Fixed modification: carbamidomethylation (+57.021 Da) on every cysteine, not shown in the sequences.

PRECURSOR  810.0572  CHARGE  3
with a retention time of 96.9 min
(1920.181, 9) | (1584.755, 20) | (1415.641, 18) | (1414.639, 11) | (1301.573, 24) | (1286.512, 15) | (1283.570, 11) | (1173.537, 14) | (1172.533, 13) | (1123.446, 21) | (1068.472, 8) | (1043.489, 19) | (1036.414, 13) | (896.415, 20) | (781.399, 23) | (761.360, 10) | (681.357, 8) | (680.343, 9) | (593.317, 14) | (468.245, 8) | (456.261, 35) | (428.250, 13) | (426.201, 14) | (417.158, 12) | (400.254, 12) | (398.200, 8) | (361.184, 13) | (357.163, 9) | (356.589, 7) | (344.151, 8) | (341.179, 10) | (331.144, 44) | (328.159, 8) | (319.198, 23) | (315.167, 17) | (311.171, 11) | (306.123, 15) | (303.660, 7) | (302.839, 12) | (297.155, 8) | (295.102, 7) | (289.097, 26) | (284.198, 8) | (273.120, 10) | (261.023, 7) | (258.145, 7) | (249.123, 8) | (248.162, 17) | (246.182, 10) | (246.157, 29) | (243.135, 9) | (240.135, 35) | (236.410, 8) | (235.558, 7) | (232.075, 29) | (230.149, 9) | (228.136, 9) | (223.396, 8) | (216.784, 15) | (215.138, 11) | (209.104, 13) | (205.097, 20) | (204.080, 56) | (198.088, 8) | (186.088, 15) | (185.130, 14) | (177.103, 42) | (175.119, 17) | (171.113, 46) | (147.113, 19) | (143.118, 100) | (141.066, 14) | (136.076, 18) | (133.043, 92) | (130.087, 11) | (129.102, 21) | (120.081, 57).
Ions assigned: 147.113 = y1+; 248.162 = y2+; 319.198 = y3+; 456.261 = y4+; 593.317 = y5+; 297.155 = y5++; 680.343 = y6+; 781.399 = y7+; 896.415 = y8+; 1043.489 = y9+; 1172.533 = y10+; 1301.573 = y11+; 1414.639 = y12+; 1584.755 = y14+; 171.113 = b2+; 331.144 = b3+; 129.102 = y1-H2O+; 130.087 = y1-NH3+; 230.149 = y2-H2O+; 1283.570 = y11-H2O+; 143.118 = a2+; 228.136 = internal-GIG; 240.135 = internal-SGI-H2O; 258.145 = internal-SGI; 273.120 = internal-GQS; 284.198 = internal-IGL; 289.097 = internal-CAG; 315.167 = internal-SGIG; 417.158 = internal-CAGQ; 120.081 = Imm-F; 133.043 = Imm-C(cam); 1173.537 = y10+ M+1; 1415.641 = y12+ M+1
Best hit: AVCAGQSGIGLIEEFDTSHHATK [99%]
Mods: only the fixed ones | Precursor mass error: +0.4 ppm | Explained intensity: 57% | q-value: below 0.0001 | Source protein: 3-oxoacyl-[acyl-carrier-protein] synthase 2 (fabF, B4ETD1) | Protein's organism: Proteus mirabilis | Order not shown by the fragments: A1-V2, A4-I9, G10-L11

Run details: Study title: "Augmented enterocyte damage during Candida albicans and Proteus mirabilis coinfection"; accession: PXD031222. Species listed for the study: Candida albicans and Proteus mirabilis HI4320. Recorded for this sample: strain: HI4320; medium: KBM cell culture medium; treatment: none (unconditioned medium); time: 5 h. enzyme=trypsin. Acquisition was done on Q Exactive HF.